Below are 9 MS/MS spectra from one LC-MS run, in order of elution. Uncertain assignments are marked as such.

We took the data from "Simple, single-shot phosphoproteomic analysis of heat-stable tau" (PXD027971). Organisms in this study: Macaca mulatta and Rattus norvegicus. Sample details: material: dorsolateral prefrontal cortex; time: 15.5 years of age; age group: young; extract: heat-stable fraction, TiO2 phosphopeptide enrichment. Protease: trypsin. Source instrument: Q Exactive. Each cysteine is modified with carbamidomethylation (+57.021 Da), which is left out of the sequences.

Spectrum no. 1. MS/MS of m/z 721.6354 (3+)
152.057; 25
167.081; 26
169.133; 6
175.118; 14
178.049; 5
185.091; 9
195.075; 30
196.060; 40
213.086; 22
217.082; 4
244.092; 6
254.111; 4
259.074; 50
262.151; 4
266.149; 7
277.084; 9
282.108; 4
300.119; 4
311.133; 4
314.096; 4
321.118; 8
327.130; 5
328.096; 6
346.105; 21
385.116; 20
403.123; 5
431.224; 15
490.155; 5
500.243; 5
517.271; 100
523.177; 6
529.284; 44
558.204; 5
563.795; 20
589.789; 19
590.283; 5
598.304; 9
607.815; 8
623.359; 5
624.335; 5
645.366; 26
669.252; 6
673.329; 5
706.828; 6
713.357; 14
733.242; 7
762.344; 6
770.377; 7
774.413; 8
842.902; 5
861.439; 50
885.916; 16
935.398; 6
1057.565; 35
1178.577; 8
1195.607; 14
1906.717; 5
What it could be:
- EM(ox)SGSNETSS(ph)PVSEKPSASR, strong, 95%
Mods: oxidation on M2 and phosphorylation on S10
Elemental formula: C81H136N25O40PS
Bond coverage: 9 of 19
Measured neutral mass: 2161.884 Da
Residues the ladder does not order: E1-M2, S3-E7, T8-S10, P11-V12, P16-A18
Peak labels: 167.081: int(PS-H2O); 175.118: y1; 185.091: int(PS); 213.086: b2-CH4SO; 217.082: int(SE); 244.092: int(NE); 259.074: b2-H2O; 262.151: y2; 277.084: b2; 300.119: b3-CH4SO; 346.105: b3-H2O; 403.123: b4-H2O; 431.224: y8^2; 490.155: b5-H2O; 500.243: y5-NH3; 517.271: y5; 529.284: y10^2; 563.795: y11-H3PO4^2; 645.366: y6; 706.828: y13^2; 733.242: b7-H2O; 762.344: y14-H2O^2; 774.413: y7; 861.439: y8; 935.398: y18-NH3^2; 1057.565: y10

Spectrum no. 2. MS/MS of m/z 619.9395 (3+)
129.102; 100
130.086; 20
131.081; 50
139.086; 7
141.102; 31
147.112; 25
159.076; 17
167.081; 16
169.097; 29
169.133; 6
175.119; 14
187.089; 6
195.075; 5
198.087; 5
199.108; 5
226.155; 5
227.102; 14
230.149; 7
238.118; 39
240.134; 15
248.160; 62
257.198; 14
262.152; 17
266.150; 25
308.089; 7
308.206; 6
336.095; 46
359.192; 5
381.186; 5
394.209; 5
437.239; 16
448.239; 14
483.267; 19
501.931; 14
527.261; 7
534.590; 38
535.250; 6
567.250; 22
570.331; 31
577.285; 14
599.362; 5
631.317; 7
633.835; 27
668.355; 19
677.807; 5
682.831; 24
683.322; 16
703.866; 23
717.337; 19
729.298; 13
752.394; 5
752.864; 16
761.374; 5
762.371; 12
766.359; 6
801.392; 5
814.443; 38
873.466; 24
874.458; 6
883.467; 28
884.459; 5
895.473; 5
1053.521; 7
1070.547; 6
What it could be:
- SAPAS(ph)PVQS(ph)PAKEAETK, very strong, 99%
Mods: phosphorylation on S5 and phosphorylation on S9
Elemental formula: C72H122N20O33P2
Bond coverage: 7 of 16
Measured neutral mass: 1856.797 Da
Residues the ladder does not order: S1-A2, P3-S5, P6-S9, P10-K12, A14-E15
Peak labels: 129.102: y1-H2O; 130.086: y1-NH3; 131.081: a2; 147.112: y1; 159.076: b2; 230.149: y2-H2O; 238.118: b3-H2O; 240.134: int(APA); 248.160: y2; 336.095: int(PAS(ph)); 359.192: y3-H2O; 437.239: y8^2; 448.239: y4; 567.250: y15^3; 577.285: y5; 633.835: y12-H3PO4^2; 682.831: y12^2; 717.337: y13-H3PO4^2; 873.466: y8; 1070.547: y10-H3PO4

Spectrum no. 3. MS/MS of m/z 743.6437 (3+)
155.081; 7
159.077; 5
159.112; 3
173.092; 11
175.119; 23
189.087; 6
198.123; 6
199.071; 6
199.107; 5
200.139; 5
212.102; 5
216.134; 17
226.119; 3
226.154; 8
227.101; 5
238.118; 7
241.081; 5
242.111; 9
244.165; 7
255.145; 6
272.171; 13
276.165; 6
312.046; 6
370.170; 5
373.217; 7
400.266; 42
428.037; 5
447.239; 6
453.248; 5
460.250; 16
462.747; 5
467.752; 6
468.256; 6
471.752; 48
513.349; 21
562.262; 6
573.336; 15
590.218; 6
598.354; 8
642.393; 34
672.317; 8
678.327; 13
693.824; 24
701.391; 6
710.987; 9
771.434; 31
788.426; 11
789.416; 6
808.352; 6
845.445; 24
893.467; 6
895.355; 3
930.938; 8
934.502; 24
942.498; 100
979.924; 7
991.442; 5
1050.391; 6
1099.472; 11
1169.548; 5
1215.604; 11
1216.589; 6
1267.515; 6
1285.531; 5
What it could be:
- TAS(ph)ETRS(ph)EGSEYEEIPKR, very weak, 30%
- TAS(ph)ETRSEGS(ph)EYEEIPKR, very weak, 15%
- TAS(ph)ET(ph)RSEGSEYEEIPKR, very weak, 15%
- TASETRS(ph)EGS(ph)EYEEIPKR, very weak, 10%
The site of the modification is ambiguous.
Measured neutral mass: 2227.909 Da
Peak labels (best match): 155.081: b2-H2O; 173.092: b2; 175.119: y1; 242.111: b3-H3PO4; 400.266: y3; 467.752: y7^2; 468.256: y7^2 13C; 513.349: y4; 642.393: y5; 710.987: precursor-H3PO4^3; 771.434: y6; 934.502: y7; 979.924: y16-H3PO4^2

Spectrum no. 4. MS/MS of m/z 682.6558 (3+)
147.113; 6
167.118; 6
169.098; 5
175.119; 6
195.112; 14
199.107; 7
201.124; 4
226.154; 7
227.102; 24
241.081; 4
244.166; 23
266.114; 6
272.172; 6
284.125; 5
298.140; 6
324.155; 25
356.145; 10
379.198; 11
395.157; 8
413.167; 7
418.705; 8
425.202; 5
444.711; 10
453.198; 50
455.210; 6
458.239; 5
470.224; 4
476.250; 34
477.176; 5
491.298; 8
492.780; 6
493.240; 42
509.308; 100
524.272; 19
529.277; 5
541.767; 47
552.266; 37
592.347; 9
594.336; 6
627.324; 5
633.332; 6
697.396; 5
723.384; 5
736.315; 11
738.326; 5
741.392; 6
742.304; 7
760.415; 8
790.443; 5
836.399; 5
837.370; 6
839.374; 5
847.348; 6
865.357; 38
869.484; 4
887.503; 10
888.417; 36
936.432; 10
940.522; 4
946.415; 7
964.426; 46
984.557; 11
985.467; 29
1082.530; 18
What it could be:
- EGPEPPEEVPPPTT(ph)PPAPK, strong, 95%
Mods: phosphorylation on T14
Elemental formula: C89H137N20O33P
Bond coverage: 10 of 18
Measured neutral mass: 2044.946 Da
Residues the ladder does not order: E1-P3, P5-E7, P12-T14, P15-A17
Peak labels: 147.113: y1; 167.118: int(PP-CO); 169.098: int(PA); 195.112: int(PP); 199.107: int(PT); 226.154: y2-H2O; 227.102: int(PE); 244.166: y2; 266.114: b3-H2O; 284.125: b3; 324.155: int(PEP); 356.145: int(PEE); 395.157: b4-H2O; 413.167: b4; 444.711: y8^2; 453.198: int(EPPE); 477.176: int(PPTT(ph)); 492.780: y10-H3PO4^2; 493.240: y9^2; 509.308: y5; 541.767: y10^2; 552.266: int(PPEEV); 592.347: y6-H3PO4; 736.315: b7; 790.443: y8-H3PO4; 847.348: b8-H2O; 865.357: b8; 887.503: y9-H3PO4; 888.417: y8; 936.432: a9; 946.415: b9-H2O; 964.426: b9; 984.557: y10-H3PO4; 985.467: y9; 1082.530: y10

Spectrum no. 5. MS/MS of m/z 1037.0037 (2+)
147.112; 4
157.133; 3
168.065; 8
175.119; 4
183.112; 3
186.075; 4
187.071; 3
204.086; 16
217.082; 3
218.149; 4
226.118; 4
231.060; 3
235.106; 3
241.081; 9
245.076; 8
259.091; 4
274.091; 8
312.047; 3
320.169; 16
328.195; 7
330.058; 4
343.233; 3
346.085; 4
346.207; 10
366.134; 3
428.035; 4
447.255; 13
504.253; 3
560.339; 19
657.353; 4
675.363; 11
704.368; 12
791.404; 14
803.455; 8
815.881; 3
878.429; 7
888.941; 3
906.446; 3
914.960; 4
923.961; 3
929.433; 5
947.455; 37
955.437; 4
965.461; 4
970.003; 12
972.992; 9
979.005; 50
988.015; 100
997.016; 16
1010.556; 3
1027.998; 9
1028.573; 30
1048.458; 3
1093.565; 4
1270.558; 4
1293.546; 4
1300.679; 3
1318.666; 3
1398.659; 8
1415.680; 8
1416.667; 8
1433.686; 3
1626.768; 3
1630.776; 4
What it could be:
- RYPSSISSS(ph)PQKDLTQAK, very strong, 99%
Mods: phosphorylation on S9
Elemental formula: C85H142N25O33P
Bond coverage: 13 of 17
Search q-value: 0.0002
Measured neutral mass: 2071.993 Da
Residues the ladder does not order: R1-Y2, P3-S4, S5-I6, P10-Q11
Peak labels: 147.112: y1; 218.149: y2; 226.118: int(PQ); 320.169: b2; 328.195: y3-H2O; 346.207: y3; 447.255: y4; 504.253: b4; 560.339: y5; 657.353: y6-H2O; 675.363: y6; 704.368: b6; 791.404: b7; 803.455: y7; 878.429: b8; 914.960: b17-H3PO4^2; 947.455: b9-H3PO4; 955.437: b17-NH3^2; 988.015: precursor-H3PO4^2; 1010.556: y9-H2O; 1027.998: precursor-H2O^2; 1028.573: y9; 1270.558: b11; 1300.679: b12-H3PO4; 1398.659: b12; 1415.680: b13-H3PO4; 1626.768: b14

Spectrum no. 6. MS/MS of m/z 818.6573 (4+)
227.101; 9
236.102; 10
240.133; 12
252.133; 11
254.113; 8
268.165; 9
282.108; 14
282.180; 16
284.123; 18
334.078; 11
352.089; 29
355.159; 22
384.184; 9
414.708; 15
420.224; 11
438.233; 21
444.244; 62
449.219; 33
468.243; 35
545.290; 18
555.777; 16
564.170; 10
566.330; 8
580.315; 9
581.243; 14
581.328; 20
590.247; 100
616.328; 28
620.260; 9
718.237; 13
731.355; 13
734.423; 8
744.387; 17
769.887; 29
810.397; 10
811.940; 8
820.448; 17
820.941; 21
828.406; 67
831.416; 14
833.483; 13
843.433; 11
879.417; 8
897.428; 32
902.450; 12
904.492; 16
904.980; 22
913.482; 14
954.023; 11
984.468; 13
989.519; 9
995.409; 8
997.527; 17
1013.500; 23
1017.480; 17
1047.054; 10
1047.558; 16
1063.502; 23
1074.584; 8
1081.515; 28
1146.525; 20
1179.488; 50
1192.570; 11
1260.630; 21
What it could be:
- ADPALLNNHSNLKPAPTAPAVPSS(ph)PDATPEAK, strong, 90%
Mods: phosphorylation on S24
Elemental formula: C139H224N39O50P
Bond coverage: 14 of 31
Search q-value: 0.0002
Measured neutral mass: 3270.600 Da
Residues the ladder does not order: A1-P3, N7-L12, K13-A18, P19-A20, P22-S23, P29-K32
Peak labels: 227.101: int(PE); 240.133: int(APA); 268.165: int(PAV); 282.180: int(PAL); 284.123: b3; 334.078: int(PSS(ph)-H2O); 352.089: int(PSS(ph)); 355.159: b4; 414.708: y8^2; 438.233: int(PAPTA); 444.244: y4; 449.219: y9-H3PO4^2; 468.243: b5; 545.290: y5; 564.170: int(PSS(ph)PD); 581.243: y11-H2O^2; 581.328: b6; 590.247: y11^2; 616.328: y6; 731.355: y7; 810.397: y8-H2O; 828.406: y8; 897.428: y9-H3PO4; 913.482: b18^2; 984.468: y10-H3PO4; 995.409: y9; 997.527: b20^2; 1047.054: b21^2; 1047.558: b21^2 13C; 1081.515: y11-H3PO4; 1179.488: y11; 1260.630: b12

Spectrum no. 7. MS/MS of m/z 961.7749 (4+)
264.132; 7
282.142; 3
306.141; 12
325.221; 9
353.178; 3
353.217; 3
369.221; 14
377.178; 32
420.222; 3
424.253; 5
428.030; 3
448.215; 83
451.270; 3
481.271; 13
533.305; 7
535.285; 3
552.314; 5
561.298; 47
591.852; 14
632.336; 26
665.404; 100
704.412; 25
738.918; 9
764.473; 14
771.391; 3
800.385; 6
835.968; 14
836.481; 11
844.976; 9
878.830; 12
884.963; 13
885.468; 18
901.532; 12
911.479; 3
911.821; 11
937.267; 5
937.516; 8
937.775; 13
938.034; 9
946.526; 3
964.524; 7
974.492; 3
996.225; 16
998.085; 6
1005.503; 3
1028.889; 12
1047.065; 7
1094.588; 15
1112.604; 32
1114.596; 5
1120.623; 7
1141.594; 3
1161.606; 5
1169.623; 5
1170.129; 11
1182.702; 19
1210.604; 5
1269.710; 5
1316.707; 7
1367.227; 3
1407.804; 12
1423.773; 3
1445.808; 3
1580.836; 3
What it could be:
- (pyro)-QPPAALAKPPGTPPSLGTSPVKPPS(ph)PGAPALHVPAKPPR, strong, 90%
Mods: cyclisation to pyroglutamate on the N-terminus and phosphorylation on S25
Elemental formula: C174H280N47O49P
Bond coverage: 16 of 38
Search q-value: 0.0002
Measured neutral mass: 3843.070 Da
Residues the ladder does not order: Q1-P3, P9-T12, P13-L16, G17-S19, P20-K22, P23-S25, P26-A28, P29-L31, P34-K36, P37-R39
Peak labels: 264.132: int(PPS-H2O); 282.142: int(PPS); 306.141: b3; 325.221: int(PVK); 353.178: int(PPGT); 353.217: int(PAAL); 369.221: y3; 377.178: b4; 420.222: a5; 424.253: int(PAALA); 448.215: b5; 451.270: y8^2; 533.305: a6; 561.298: b6; 591.852: y11^2; 632.336: b7; 665.404: y6; 704.412: y14^2; 738.918: y15-H3PO4^2; 764.473: y7; 835.968: y17-H3PO4^2; 884.963: y17^2; 885.468: y17^2 13C; 901.532: y8; 911.479: y27^3; 937.267: precursor-H3PO4^4; 937.516: b10-NH3; 998.085: y20-H3PO4^2; 1028.889: y31^3; 1047.065: y20^2; 1094.588: b12-H2O; 1112.604: b12; 1120.623: y23-H3PO4^2; 1169.623: y23^2; 1170.129: b25-H3PO4^2; 1182.702: y11; 1210.604: b25-NH3^2; 1407.804: y14

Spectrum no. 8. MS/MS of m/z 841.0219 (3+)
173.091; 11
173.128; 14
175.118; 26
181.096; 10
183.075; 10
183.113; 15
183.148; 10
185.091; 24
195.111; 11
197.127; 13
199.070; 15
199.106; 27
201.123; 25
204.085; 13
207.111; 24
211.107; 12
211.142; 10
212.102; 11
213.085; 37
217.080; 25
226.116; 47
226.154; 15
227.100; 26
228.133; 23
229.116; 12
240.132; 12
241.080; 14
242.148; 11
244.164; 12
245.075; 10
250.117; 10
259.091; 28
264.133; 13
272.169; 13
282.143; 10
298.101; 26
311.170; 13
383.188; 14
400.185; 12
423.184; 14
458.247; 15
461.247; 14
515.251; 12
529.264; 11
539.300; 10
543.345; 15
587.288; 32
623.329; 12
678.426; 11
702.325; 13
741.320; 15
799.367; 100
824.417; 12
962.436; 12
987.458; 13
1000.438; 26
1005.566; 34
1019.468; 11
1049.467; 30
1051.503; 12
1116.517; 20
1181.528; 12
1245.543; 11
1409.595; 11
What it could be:
- S(ph)FSVERELQDNSSYPDEPWR, weak, 50%
- SFS(ph)VERELQDNSSYPDEPWR, very weak, 30%
- SFSVERELQDNS(ph)SYPDEPWR, very weak, 5%
The site of the modification is ambiguous.
Measured neutral mass: 2520.044 Da
Peak labels (best match): 175.118: y1; 400.185: y6^2; 458.247: y3; 587.288: y4; 702.325: y5; 799.367: y6; 962.436: y7; 1049.467: y8

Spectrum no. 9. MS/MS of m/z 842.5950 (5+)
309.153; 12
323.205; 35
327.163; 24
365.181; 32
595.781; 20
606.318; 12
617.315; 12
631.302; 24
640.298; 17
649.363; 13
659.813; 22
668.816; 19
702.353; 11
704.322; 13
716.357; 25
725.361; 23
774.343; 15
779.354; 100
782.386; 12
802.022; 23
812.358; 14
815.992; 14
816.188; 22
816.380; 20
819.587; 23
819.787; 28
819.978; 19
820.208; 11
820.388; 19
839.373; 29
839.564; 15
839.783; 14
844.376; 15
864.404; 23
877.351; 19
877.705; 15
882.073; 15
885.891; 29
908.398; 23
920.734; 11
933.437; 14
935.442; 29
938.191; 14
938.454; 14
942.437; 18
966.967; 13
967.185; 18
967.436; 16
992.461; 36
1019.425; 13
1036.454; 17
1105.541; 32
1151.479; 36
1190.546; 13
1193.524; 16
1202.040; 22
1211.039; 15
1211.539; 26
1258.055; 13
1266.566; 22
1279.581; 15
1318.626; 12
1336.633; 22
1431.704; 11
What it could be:
- ES(ph)KPPKPADEEAGIIQTSTEHIFSEQKDQEPTTDMSK, very weak, 35%
- ESKPPKPADEEAGIIQTS(ph)TEHIFSEQKDQEPTTDMSK, very weak, 25%
- ESKPPKPADEEAGIIQT(ph)STEHIFSEQKDQEPTTDMSK, very weak, 15%
- ESKPPKPADEEAGIIQTST(ph)EHIFSEQKDQEPTTDMSK, very weak, 15%
The site of the modification is ambiguous.
Measured neutral mass: 4207.939 Da
Peak labels (best match): 323.205: int(KPP); 327.163: b3-H3PO4; 365.181: y3; 595.781: b11-H3PO4^2; 606.318: int(PPKPAD); 631.302: b12-H3PO4^2; 640.298: y11^2; 649.363: b6-H3PO4; 659.813: b13-H3PO4^2; 704.322: y12^2; 716.357: b14-H3PO4^2; 779.354: y7; 812.358: y14^2; 885.891: y15^2; 908.398: y8; 933.437: y16-H2O^2; 942.437: y16^2; 1019.425: y9-NH3; 1036.454: y9; 1151.479: y10; 1190.546: b11-H3PO4; 1211.039: y21-H2O^2; 1211.539: b22-NH3^2; 1279.581: y11; 1318.626: b13-H3PO4; 1431.704: b14-H3PO4